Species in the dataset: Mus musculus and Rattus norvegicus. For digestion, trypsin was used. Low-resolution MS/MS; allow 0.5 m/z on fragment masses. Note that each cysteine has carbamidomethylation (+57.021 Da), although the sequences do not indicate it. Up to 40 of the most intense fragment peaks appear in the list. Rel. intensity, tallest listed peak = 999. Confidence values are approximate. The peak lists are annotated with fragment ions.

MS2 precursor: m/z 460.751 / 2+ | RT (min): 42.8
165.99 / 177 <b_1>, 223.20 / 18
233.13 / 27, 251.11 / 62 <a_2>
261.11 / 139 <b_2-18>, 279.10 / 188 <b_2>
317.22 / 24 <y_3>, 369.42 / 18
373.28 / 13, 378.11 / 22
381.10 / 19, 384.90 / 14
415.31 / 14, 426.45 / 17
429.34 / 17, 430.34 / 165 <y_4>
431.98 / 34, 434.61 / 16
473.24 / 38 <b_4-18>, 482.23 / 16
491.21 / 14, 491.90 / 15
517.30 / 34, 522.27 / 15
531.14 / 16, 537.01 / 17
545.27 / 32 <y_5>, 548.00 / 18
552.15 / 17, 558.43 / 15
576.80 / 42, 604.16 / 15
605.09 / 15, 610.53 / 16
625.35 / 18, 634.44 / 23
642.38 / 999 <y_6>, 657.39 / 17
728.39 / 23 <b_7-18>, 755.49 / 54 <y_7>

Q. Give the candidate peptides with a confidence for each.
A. (+27.99)-HLPDLAAR
How sure: 0.90

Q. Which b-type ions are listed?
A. b1 and b2.

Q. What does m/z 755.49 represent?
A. m/z 755.49 is due to y_7, that is, the last 7 residues (LPDLAAR), charge 1+.

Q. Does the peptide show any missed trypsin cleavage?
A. No site was missed.

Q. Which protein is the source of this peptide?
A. Protein shisa-6 (Shisa6, Q3UH99, Mus musculus), residues 356 to 363; the same sequence is also encoded elsewhere (other genes: 2).